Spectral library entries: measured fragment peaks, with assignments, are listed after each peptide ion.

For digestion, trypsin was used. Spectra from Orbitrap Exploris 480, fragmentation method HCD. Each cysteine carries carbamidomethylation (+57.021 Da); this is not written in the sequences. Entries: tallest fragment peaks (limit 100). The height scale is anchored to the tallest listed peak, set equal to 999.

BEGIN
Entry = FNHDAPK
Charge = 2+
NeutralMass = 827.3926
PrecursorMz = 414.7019
peak(101.071, 108)
peak(101.107, 25) [imm K]
peak(102.055, 428)
peak(110.071, 150) [imm H]
peak(112.087, 42)
peak(115.087, 282)
peak(116.071, 27)
peak(120.081, 162) [imm F]
peak(129.066, 38)
peak(129.102, 466) [y1-18]
peak(130.086, 61) [y1-17]
peak(136.076, 135)
peak(143.082, 185)
peak(143.118, 54)
peak(147.113, 114) [y1]
peak(155.118, 31)
peak(157.134, 116)
peak(158.093, 37)
peak(171.113, 26)
peak(175.119, 503)
peak(185.128, 75)
peak(200.139, 21)
peak(202.086, 24)
peak(205.119, 337)
peak(207.124, 25)
peak(209.078, 22)
peak(211.095, 21)
peak(211.144, 25)
peak(217.097, 25)
peak(226.155, 47) [y2-18]
peak(229.068, 27)
peak(235.119, 41)
peak(240.135, 30)
peak(244.165, 188) [y2]
peak(246.124, 240)
peak(247.108, 458)
peak(252.146, 24)
peak(253.093, 23)
peak(256.165, 59)
peak(260.635, 163)
peak(262.118, 21) [b2]
peak(264.134, 141)
peak(274.118, 162)
peak(275.103, 104)
peak(284.147, 27) [y5^2+]
peak(285.092, 26)
peak(292.128, 27)
peak(295.151, 30)
peak(312.178, 159)
peak(315.203, 40) [y3]
peak(322.162, 24)
peak(324.131, 20)
peak(326.968, 21)
peak(341.168, 28) [y6^2+]
peak(343.216, 25)
peak(343.717, 179)
peak(344.976, 142)
peak(371.240, 51)
peak(372.260, 42)
peak(376.179, 25)
peak(379.236, 63)
peak(383.240, 33)
peak(391.222, 27)
peak(392.203, 65)
peak(397.188, 48)
peak(397.683, 93)
peak(403.161, 117)
peak(406.196, 749)
peak(406.734, 57)
peak(407.188, 57)
peak(409.231, 999)
peak(421.172, 22)
peak(430.231, 21) [y4]
peak(438.173, 24)
peak(446.235, 67)
peak(466.252, 88)
peak(484.295, 20)
peak(501.303, 70)
peak(502.306, 79)
peak(514.205, 27) [b4]
peak(520.263, 125)
peak(538.273, 330)
peak(559.321, 50)
peak(567.287, 51) [y5]
peak(568.216, 30) [b5-17]
peak(572.340, 180)
peak(573.344, 356)
peak(585.244, 38) [b5]
peak(609.278, 23)
peak(614.323, 32)
peak(630.356, 184)
peak(637.273, 44)
peak(638.261, 21)
peak(658.363, 21)
peak(681.331, 34) [y6]
peak(685.425, 51)
peak(686.427, 238)
peak(701.334, 118)
peak(701.396, 190)
peak(757.464, 43)
END
Posterior probability: 99%

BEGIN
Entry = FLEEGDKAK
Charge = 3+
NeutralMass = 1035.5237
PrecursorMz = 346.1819
peak(102.055, 62) [imm E]
peak(102.091, 15)
peak(103.054, 15)
peak(120.081, 999) [imm F]
peak(129.102, 131) [y1-18]
peak(130.086, 36) [y1-17]
peak(143.082, 20)
peak(147.113, 47) [y1]
peak(175.119, 19)
peak(191.085, 18)
peak(195.076, 26)
peak(200.139, 12) [y2-18]
peak(213.087, 24)
peak(215.139, 144) [internal-LE-28]
peak(218.150, 51) [y2]
peak(226.119, 13)
peak(231.097, 34) [internal-EE-28]
peak(233.165, 145) [a2]
peak(241.082, 34) [internal-EE-18]
peak(243.134, 77) [internal-LE]
peak(259.092, 11) [internal-EE]
peak(259.650, 32) [y5^2+]
peak(261.160, 23) [b2]
peak(283.140, 14)
peak(315.166, 47) [y6-18^2+]
peak(324.172, 11) [y6^2+]
peak(338.198, 23)
peak(354.176, 11)
peak(370.682, 24)
peak(372.188, 19) [b3-18]
peak(379.687, 219) [y7-18^2+]
peak(388.693, 21) [y7^2+]
peak(430.193, 12) [internal-EGDK]
peak(445.235, 56) [y8^2+]
peak(461.272, 12) [y4]
peak(468.766, 12)
peak(474.267, 38)
peak(483.220, 19)
peak(500.281, 11) [y5-18]
peak(501.230, 21) [b4-18]
peak(518.293, 113) [y5]
peak(594.250, 14)
peak(612.262, 23)
peak(629.326, 42) [y6-18]
peak(630.271, 23)
peak(647.336, 173) [y6]
peak(758.368, 39) [y7-18]
peak(776.378, 102) [y7]
END
Posterior probability: 99%

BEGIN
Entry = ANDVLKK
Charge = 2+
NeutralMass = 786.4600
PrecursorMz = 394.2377
peak(101.107, 36) [imm K]
peak(102.055, 70)
peak(110.071, 75)
peak(112.087, 32)
peak(120.081, 100)
peak(129.102, 999) [y1-18]
peak(130.086, 501) [y1-17]
peak(131.081, 27)
peak(136.076, 313)
peak(141.066, 125)
peak(143.118, 36)
peak(147.113, 701) [y1]
peak(157.108, 39)
peak(157.133, 139)
peak(158.092, 71) [a2]
peak(159.076, 29)
peak(162.981, 31)
peak(169.061, 110) [b2-17]
peak(171.149, 44)
peak(175.119, 122)
peak(180.992, 47)
peak(185.129, 39)
peak(185.165, 50)
peak(186.087, 150) [b2]
peak(192.992, 45)
peak(195.113, 26)
peak(199.181, 47)
peak(204.021, 42)
peak(209.079, 57)
peak(211.002, 31)
peak(220.016, 29)
peak(221.023, 47)
peak(230.077, 40)
peak(233.128, 67)
peak(237.001, 42)
peak(237.018, 31)
peak(240.632, 25)
peak(242.186, 85)
peak(247.108, 51)
peak(254.161, 263)
peak(257.197, 29) [y2-18]
peak(261.123, 37)
peak(265.013, 34)
peak(265.032, 48)
peak(267.029, 25)
peak(272.172, 26)
peak(275.208, 113) [y2]
peak(283.043, 30)
peak(292.166, 25)
peak(293.669, 32)
peak(301.114, 100) [b3]
peak(310.176, 93)
peak(315.185, 38)
peak(324.154, 36)
peak(328.187, 28) [internal-DVL]
peak(329.145, 36) [internal-NDV]
peak(330.196, 45)
peak(337.694, 29)
peak(350.205, 35) [y6-17^2+]
peak(355.161, 69)
peak(355.208, 33)
peak(358.719, 120) [y6^2+]
peak(362.210, 40)
peak(362.729, 38)
peak(365.193, 114)
peak(366.176, 27)
peak(372.190, 37) [a4]
peak(383.204, 696)
peak(385.724, 113) [parent-17^2+]
peak(386.214, 70)
peak(386.703, 63)
peak(388.292, 111) [y3]
peak(400.183, 39) [b4]
peak(407.229, 201)
peak(422.182, 25)
peak(475.298, 43)
peak(480.257, 215)
peak(483.268, 58)
peak(487.360, 96) [y4]
peak(518.259, 31)
peak(547.265, 74)
peak(561.300, 92)
peak(575.280, 44)
peak(584.375, 27) [y5-18]
peak(596.350, 50)
peak(598.298, 69)
peak(602.387, 285) [y5]
peak(604.342, 151)
peak(615.325, 667)
peak(626.291, 27)
peak(633.326, 58)
peak(643.320, 695)
peak(660.348, 121)
peak(661.332, 104)
peak(674.383, 49)
peak(675.306, 40)
peak(699.403, 95) [y6-17]
peak(716.431, 125) [y6]
peak(727.400, 76)
peak(730.378, 75)
END
Posterior probability: 99%